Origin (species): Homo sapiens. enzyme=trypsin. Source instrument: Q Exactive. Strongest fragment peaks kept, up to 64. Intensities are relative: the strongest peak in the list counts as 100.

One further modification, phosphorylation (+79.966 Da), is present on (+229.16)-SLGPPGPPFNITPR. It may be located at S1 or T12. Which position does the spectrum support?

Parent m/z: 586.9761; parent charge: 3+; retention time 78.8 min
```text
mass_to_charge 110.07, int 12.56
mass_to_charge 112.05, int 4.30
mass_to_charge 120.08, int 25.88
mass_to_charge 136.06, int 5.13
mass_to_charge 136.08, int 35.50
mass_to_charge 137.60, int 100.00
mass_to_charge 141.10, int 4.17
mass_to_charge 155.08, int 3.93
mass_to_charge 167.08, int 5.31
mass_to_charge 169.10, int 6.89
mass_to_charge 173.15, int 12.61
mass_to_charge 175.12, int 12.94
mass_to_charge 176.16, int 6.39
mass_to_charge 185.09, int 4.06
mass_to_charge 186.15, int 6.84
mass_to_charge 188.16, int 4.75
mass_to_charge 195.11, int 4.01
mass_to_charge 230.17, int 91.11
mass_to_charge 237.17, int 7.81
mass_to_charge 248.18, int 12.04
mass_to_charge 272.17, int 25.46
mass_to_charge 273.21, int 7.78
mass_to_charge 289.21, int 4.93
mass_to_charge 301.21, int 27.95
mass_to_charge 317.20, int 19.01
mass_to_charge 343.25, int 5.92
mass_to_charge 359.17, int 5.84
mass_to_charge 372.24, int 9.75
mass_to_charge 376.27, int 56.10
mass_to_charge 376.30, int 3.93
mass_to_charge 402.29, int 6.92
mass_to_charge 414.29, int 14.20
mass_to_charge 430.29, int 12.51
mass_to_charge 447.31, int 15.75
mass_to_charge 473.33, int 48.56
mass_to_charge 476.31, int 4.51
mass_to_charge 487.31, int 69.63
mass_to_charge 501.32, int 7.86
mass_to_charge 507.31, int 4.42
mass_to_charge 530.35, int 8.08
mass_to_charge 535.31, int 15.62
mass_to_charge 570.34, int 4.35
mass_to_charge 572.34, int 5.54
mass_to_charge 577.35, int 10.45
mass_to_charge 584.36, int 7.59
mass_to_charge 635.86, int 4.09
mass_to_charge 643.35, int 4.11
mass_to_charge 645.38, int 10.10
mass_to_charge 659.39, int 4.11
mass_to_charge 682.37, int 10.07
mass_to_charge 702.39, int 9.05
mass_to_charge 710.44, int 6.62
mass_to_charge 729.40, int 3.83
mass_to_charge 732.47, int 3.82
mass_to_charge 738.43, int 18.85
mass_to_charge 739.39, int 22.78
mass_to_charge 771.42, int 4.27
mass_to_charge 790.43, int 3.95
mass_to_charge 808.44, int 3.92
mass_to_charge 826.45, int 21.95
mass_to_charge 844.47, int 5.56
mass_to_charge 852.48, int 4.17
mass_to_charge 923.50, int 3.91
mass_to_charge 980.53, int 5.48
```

The ion evidence from b(1) at 317.20, b(3) at 487.31 and b(6) at 738.43 matches a modified T12 and not a modification on S1. The peptide is (+229.16)-SLGPPGPPFNIT(+79.97)PR; the site is T12.

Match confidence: firm
Peak identities:
* 120.08 = imm F
* 175.12 = y(1)
* 230.17 = cleaved tag
* 272.17 = y(2)
* 289.21 = a(1)
* 317.20 = b(1)
* 359.17 = internal PFN
* 402.29 = a(2)
* 430.29 = b(2)
* 487.31 = b(3)
* 584.36 = b(4)
* 710.44 = a(6)
* 729.40 = y(6)-H3PO4
* 738.43 = b(6)
* 826.45 = y(7)-H3PO4
* 923.50 = y(8)-H3PO4
* 980.53 = y(9)-H3PO4